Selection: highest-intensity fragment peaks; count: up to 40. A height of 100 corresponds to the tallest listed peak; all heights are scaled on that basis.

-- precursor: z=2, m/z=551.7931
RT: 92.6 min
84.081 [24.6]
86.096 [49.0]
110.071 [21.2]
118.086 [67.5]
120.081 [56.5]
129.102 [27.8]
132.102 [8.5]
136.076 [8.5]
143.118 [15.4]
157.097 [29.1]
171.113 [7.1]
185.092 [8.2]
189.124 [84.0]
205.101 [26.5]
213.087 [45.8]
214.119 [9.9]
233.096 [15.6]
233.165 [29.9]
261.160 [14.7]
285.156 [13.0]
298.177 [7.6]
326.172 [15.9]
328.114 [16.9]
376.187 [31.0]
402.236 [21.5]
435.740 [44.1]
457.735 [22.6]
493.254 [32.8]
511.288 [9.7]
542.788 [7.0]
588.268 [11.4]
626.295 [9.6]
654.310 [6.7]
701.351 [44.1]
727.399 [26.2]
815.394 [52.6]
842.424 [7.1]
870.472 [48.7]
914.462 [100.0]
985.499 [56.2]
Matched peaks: 914.462 b(9), 189.124 y(2), 118.086 y(1), 120.081 imm F, 985.499 b(10), 815.394 b(8), 86.096 imm L/I, 213.087 DP internal, 701.351 b(6), 376.187 b(3), 233.165 a(2), 157.097 GV internal, 129.102 GV-CO internal, 727.399 y(8), 402.236 y(5), 328.114 DPD internal, 326.172 LDP internal, 261.160 b(2), 285.156 GGVA internal, 588.268 b(5), 214.119 GGV internal, 185.092 DP-CO internal, 842.424 y(9), 171.113 y(2)-H2O, 542.788 prec-H2O^2+
Candidate: FLDPDIGGVAV - very strong, 99%
Monoisotopic mass: 1101.5706 Da
Error: +0.9 ppm
Share of listed intensity explained: 73%
Backbone bonds with an ion: 7 of 10
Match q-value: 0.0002
From protein: Methylcytosine dioxygenase TET2 (TET2, Q6N021)
Protein positions: 1854-1864
Protein's organism: Homo sapiens
Observed mass: 1101.572 Da
Order not shown by the fragments: F1-L2, P4-D5

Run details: organism=Homo sapiens. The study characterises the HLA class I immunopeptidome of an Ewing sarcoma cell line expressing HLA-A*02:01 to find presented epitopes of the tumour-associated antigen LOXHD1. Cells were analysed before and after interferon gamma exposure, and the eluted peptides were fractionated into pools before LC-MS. Sample details: run type: fraction series; strain: SK-N-MC expressing HLA-A*02:01; material: cells; health: Ewing sarcoma; treatment: interferon gamma; dose: 100 IU/mL; time: 24 h; extract: HLA class I peptides (bb7.2 immunoprecipitation); fraction: 5. Data were acquired on peptides that had not been treated with a protease. Note that the data were acquired on Orbitrap Fusion with HCD fragmentation.